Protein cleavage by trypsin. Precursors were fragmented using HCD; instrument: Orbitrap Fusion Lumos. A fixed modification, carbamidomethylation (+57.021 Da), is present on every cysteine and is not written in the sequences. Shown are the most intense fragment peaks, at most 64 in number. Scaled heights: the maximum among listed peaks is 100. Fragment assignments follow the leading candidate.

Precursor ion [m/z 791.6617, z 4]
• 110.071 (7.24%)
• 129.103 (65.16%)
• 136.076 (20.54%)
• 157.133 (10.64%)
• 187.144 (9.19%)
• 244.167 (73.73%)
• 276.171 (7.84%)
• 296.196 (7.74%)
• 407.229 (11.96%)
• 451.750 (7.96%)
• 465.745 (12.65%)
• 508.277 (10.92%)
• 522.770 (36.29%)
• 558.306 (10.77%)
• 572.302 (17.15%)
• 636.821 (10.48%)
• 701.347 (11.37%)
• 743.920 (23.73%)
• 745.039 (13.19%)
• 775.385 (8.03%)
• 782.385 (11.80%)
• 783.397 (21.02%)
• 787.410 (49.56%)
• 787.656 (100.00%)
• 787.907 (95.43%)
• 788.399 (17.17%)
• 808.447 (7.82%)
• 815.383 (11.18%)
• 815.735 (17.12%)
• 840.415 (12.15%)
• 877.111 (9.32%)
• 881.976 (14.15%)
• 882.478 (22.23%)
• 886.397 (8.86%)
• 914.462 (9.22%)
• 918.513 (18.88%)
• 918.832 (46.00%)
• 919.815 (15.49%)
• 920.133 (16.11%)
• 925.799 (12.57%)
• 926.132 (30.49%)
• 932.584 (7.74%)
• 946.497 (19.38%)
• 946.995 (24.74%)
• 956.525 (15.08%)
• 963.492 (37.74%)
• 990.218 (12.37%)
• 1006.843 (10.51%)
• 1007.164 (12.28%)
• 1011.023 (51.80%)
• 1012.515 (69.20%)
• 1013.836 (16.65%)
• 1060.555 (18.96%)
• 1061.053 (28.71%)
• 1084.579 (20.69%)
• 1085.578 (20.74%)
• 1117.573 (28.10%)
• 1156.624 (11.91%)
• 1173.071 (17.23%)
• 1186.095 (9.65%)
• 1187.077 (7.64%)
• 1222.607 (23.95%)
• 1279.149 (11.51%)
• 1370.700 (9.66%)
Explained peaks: 244.17 is y2+; 407.23 is y3+; 508.28 is y4+; 932.58 is y8+; 743.92 is y13++; 808.45 is y14++; 881.98 is y15++; 946.50 is y16++; 1011.02 is y17++; 1060.56 is y18++; 1117.57 is y19++; 1186.10 is y20++; 925.80 is y23+++; 963.49 is y24+++; 1012.52 is y25+++; 276.17 is b2+; 465.75 is b7++; 522.77 is b8++; 572.30 is b9++; 636.82 is b10++; 701.35 is b11++; 1173.07 is b19++; 782.39 is b19+++; 1222.61 is b20++; 1279.15 is b21++; 919.82 is b23+++; 129.10 is y1-H2O+; 1370.70 is b23-NH3++; 787.41 is p-NH3++++; 110.07 is imm. H; 136.08 is imm. Y; 787.66 is p-NH3++++ iso1; 787.91 is p-NH3++++ iso2; 882.48 is y15++ iso1; 926.13 is y23+++ iso1; 947.00 is y16++ iso1; 1061.05 is y18++ iso1
Ranked matches: {"KFIEQFHNVEEFEARPDDLVIVTYPK": "99%"}
Formula: C147H219N35O43
Measured neutral mass: 3162.618 Da